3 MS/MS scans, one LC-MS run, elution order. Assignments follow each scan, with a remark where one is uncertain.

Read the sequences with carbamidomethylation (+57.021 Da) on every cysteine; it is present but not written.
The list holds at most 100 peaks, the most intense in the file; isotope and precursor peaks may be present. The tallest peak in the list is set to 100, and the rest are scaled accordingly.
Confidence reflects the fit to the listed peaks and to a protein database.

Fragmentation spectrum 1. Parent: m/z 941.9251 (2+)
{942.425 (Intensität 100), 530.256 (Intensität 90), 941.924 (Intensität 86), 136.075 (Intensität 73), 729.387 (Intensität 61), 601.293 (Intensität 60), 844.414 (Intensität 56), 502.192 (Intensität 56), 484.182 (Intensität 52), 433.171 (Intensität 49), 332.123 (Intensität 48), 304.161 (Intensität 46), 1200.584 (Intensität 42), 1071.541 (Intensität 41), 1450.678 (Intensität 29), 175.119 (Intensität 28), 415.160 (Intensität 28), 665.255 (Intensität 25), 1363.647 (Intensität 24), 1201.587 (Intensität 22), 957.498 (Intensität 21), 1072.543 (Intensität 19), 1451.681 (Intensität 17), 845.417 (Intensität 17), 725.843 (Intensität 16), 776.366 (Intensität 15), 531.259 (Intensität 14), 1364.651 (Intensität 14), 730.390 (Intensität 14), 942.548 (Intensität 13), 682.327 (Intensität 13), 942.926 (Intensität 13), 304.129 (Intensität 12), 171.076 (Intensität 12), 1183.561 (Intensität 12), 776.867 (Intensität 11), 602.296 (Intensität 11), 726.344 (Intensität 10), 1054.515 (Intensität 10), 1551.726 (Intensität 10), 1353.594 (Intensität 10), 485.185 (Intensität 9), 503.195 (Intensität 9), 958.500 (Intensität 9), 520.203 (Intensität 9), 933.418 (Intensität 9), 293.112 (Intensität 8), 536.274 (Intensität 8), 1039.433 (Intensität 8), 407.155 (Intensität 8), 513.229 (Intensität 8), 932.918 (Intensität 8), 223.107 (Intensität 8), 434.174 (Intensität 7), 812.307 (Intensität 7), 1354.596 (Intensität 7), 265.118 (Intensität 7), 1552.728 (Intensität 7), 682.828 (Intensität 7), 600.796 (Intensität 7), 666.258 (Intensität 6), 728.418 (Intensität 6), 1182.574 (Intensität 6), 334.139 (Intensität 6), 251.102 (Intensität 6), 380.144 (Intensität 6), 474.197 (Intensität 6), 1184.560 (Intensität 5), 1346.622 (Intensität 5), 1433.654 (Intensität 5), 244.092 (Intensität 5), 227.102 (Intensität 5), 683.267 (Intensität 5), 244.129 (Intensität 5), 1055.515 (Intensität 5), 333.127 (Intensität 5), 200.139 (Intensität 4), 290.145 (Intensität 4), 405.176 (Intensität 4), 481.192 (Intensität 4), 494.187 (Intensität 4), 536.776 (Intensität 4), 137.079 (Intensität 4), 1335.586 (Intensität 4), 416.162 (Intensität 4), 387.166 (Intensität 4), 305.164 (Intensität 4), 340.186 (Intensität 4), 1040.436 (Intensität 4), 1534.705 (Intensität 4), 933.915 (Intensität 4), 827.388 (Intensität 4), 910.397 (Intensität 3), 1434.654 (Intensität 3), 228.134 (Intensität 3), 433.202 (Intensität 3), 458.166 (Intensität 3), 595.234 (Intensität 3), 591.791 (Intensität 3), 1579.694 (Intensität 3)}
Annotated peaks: 175.119: y1 +R, 304.161: y2 +E, 433.202: y3 +E, 530.256: y4 +P, 601.293: y5 +A, 729.387: y6 +K, 844.414: y7 +D, 957.498: y8 +I, 1071.541: y9 +N, 536.274: y9++, 1200.584: y10 +E, 600.796: y10++, 1363.647: y11 +Y, 682.327: y11++, 1450.678: y12 +S, 725.843: y12++, 1551.726: y13 +T, 776.366: y13++, 332.123: b3 +AN[-17.0265]Y, 433.171: b4 +T, 520.203: b5 +S, 683.267: b6 +Y, 812.307: b7 +E, 1039.433: b9 +NI, 1353.594: b12 +DKA, 1579.694: b14 +PE, 513.229: y4-NH3, 827.388: y7-NH3, 1054.515: y9-NH3, 1182.574: y10-H2O, 1183.561: y10-NH3, 591.791: y10-H2O++, 1346.622: y11-NH3, 1433.654: y12-NH3, 1534.705: y13-NH3, 415.160: b4-H2O, 502.192: b5-H2O, 665.255: b6-H2O, 1335.586: b12-H2O, 304.129: a3, 405.176: a4, 932.918: prec-H2O++, 941.924: prec++, 200.139: internal-KA, 223.107: internal-SY-CO, 227.102: internal-PE, 228.134: internal-NI, 244.092: internal-EN, 244.129: internal-DK, 251.102: internal-SY, 265.118: internal-YT, 293.112: internal-YE, 380.144: internal-SYE, 407.155: internal-YEN, 481.192: internal-TSYE, 494.187: internal-SYEN, 136.075: imm Y, 137.079: imm Y isotope, 305.164: y2 isotope, 333.127: b3 isotope, 416.162: b4-H2O isotope, 434.174: b4 isotope, 503.195: b5-H2O isotope, 531.259: y4 isotope, 536.776: y9++ isotope, 602.296: y5 isotope, 666.258: b6-H2O isotope, 682.828: y11++ isotope, 726.344: y12++ isotope, 730.390: y6 isotope, 776.867: y13++ isotope, 845.417: y7 isotope, 933.418: prec-H2O++ isotope, 933.915: prec-H2O++ 2nd isotope, 942.425: prec++ isotope, 942.926: prec++ 2nd isotope, 958.500: y8 isotope, 1040.436: b9 isotope, 1055.515: y9-NH3 isotope, 1072.543: y9 isotope, 1184.560: y10-NH3 isotope, 1201.587: y10 isotope, 1354.596: b12 isotope, 1364.651: y11 isotope, 1434.654: y12-NH3 isotope, 1451.681: y12 isotope, 1552.728: y13 isotope
Match: AN[-17.0265]YTSYENIDKAPEER 0.75

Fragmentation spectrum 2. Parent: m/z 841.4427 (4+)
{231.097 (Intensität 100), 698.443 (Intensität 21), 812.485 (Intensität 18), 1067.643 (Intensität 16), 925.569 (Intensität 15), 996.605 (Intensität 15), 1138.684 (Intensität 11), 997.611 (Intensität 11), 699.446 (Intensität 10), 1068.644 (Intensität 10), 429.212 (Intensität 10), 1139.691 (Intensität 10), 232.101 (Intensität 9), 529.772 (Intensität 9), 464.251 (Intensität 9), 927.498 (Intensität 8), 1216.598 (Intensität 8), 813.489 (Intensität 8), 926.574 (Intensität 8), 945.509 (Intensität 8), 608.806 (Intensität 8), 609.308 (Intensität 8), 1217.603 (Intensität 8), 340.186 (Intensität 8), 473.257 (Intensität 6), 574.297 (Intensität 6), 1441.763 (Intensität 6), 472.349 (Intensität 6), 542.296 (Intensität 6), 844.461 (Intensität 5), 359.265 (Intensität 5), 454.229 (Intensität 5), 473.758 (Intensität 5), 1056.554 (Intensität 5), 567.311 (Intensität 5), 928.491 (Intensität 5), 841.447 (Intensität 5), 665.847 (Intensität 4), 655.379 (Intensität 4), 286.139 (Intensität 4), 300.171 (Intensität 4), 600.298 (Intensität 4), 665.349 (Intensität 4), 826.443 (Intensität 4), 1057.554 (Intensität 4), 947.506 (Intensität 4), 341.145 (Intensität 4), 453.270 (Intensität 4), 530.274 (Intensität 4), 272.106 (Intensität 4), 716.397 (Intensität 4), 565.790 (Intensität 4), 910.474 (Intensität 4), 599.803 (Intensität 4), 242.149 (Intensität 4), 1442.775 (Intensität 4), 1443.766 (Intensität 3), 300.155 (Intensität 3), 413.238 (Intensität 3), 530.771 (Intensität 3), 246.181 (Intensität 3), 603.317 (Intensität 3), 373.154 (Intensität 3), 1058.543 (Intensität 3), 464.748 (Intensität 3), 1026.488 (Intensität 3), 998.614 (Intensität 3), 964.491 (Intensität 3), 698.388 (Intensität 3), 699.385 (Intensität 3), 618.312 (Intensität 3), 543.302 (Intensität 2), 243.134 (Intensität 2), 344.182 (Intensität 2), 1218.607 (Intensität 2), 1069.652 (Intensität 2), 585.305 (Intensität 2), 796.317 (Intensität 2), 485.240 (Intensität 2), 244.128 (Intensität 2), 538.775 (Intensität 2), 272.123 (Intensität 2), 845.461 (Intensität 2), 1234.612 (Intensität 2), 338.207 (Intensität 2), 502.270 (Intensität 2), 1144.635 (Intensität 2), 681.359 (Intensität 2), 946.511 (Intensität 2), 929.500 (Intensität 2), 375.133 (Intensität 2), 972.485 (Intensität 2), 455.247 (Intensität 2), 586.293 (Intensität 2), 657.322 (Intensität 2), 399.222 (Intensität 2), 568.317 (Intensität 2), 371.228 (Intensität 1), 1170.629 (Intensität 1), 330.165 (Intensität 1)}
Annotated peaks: 246.181: y2 +VK, 359.265: y3 +L, 472.349: y4 +L, 698.443: y6 +PE, 812.485: y7 +N, 925.569: y8 +I, 996.605: y9 +A, 1067.643: y10 +A, 1138.684: y11 +A, 1441.763: y14 +DGM, 242.149: b2 +QI, 502.270: b4 +LM[+15.9949], 603.317: b5 +T, 716.397: b6 +L, 844.461: b7 +Q, 945.509: b8 +T, 1234.612: b11 +MAS, 338.207: b3-NH3, 485.240: b4-NH3, 585.305: b5-H2O, 586.293: b5-NH3, 698.388: b6-H2O, 826.443: b7-H2O, 927.498: b8-H2O, 1058.543: b9-H2O, 1216.598: b11-H2O, 244.128: internal-SGV, 272.123: internal-GVD, 330.165: internal-VET, 340.186: internal-PEL, 341.145: internal-NPE, 371.228: internal-ASLV, 375.133: internal-DGMA, 453.270: internal-PELL, 454.229: internal-INPE, 699.385: b6-H2O isotope, 699.446: y6 isotope, 813.489: y7 isotope, 845.461: b7 isotope, 926.574: y8 isotope, 946.511: b8 isotope, 997.611: y9 isotope, 998.614: y9 2nd isotope, 1068.644: y10 isotope, 1069.652: y10 2nd isotope, 1139.691: y11 isotope, 1217.603: b11-H2O isotope, 1218.607: b11-H2O 2nd isotope, 1442.775: y14 isotope
Match: QILM[+15.9949]TLQTMASLVETSGVDGMAAAINPELLVK at M+2 0.99
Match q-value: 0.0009
Order taken from the database: Q1-I2, L3-M4, M9-S11, L12-V18, D19-M21, P27-E28, V31-K32

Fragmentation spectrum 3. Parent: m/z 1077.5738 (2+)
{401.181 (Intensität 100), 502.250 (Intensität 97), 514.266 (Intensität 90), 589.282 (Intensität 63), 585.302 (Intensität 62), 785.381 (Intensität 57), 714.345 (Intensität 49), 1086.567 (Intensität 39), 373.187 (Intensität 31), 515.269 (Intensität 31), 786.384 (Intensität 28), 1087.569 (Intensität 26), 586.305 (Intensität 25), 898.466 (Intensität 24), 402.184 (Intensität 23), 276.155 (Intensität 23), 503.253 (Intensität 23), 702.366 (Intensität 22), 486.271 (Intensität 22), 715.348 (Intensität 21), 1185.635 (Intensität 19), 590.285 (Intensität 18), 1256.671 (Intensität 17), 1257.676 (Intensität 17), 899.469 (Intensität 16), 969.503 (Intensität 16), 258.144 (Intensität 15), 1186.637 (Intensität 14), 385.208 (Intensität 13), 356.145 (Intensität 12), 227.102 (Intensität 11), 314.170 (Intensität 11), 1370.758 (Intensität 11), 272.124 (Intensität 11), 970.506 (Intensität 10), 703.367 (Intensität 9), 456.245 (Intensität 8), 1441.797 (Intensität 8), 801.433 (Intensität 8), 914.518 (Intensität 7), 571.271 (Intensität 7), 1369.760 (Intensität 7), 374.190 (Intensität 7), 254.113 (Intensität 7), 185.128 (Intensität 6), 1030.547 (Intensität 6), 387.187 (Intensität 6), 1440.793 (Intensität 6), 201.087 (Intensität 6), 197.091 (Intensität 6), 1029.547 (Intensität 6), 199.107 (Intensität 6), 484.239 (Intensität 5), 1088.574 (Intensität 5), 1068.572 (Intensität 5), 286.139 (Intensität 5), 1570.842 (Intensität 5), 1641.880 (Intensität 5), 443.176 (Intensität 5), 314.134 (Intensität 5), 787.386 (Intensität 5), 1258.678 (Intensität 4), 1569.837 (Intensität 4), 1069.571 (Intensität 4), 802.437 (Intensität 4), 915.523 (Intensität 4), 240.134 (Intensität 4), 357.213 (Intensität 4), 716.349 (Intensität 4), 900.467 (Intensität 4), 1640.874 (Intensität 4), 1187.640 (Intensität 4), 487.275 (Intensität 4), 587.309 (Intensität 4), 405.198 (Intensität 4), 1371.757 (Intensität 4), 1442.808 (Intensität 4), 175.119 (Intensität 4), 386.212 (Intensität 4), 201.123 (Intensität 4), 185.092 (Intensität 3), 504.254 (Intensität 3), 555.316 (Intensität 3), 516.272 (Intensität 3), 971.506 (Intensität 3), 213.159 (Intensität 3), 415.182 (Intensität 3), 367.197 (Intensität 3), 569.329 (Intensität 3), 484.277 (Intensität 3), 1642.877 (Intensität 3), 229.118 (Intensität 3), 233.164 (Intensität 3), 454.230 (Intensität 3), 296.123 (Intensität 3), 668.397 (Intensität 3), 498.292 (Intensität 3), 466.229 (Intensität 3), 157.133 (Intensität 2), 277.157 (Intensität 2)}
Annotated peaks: 276.155: y2 +EK, 405.198: y3 +E, 502.250: y4 +P, 589.282: y5 +S, 702.366: y6 +L, 801.433: y7 +V, 914.518: y8 +L, 1029.547: y9 +D, 1086.567: y10 +G, 1185.635: y11 +V, 1256.671: y12 +A, 1369.760: y13 +L, 1440.793: y14 +A, 1569.837: y15 +E, 1640.874: y16 +A, 197.091: b2 +VN[-17.0265], 254.113: b3 +G, 401.181: b4 +F, 514.266: b5 +I, 585.302: b6 +A, 714.345: b7 +E, 785.381: b8 +A, 898.466: b9 +L, 969.503: b10 +A, 1068.572: b11 +V, 258.144: y2-H2O, 387.187: y3-H2O, 484.239: y4-H2O, 571.271: y5-H2O, 373.187: a4, 486.271: a5, 157.133: internal-IA-CO, 185.092: internal-SP, 185.128: internal-IA, 199.107: internal-PE-CO, 201.087: internal-AE, 201.123: internal-LS, 213.159: internal-LV, 227.102: internal-PE, 229.118: internal-DL, 272.124: internal-AEA, 286.139: internal-GDL, 296.123: internal-SPE-H2O, 314.134: internal-SPE, 314.170: internal-IAE, 356.145: internal-PEE, 385.208: internal-IAEA, 443.176: internal-SPEE, 277.157: y2 isotope, 374.190: a4 isotope, 386.212: internal-IAEA isotope, 402.184: b4 isotope, 487.275: a5 isotope, 503.253: y4 isotope, 504.254: y4 2nd isotope, 515.269: b5 isotope, 516.272: b5 2nd isotope, 586.305: b6 isotope, 587.309: b6 2nd isotope, 590.285: y5 isotope, 703.367: y6 isotope, 715.348: b7 isotope, 716.349: b7 2nd isotope, 786.384: b8 isotope, 787.386: b8 2nd isotope, 802.437: y7 isotope, 899.469: b9 isotope, 900.467: b9 2nd isotope, 915.523: y8 isotope, 970.506: b10 isotope, 971.506: b10 2nd isotope, 1030.547: y9 isotope, 1069.571: b11 isotope, 1087.569: y10 isotope, 1088.574: y10 2nd isotope, 1186.637: y11 isotope, 1187.640: y11 2nd isotope, 1257.676: y12 isotope, 1258.678: y12 2nd isotope, 1370.758: y13 isotope, 1371.757: y13 2nd isotope, 1441.797: y14 isotope, 1442.808: y14 2nd isotope, 1570.842: y15 isotope, 1641.880: y16 isotope, 1642.877: y16 2nd isotope
Match: VN[-17.0265]GFIAEALAVGDLVLSPEEK 0.75

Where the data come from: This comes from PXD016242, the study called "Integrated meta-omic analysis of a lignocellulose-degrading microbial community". Cleaved with trypsin. Instrument = Q Exactive; fragmentation = HCD.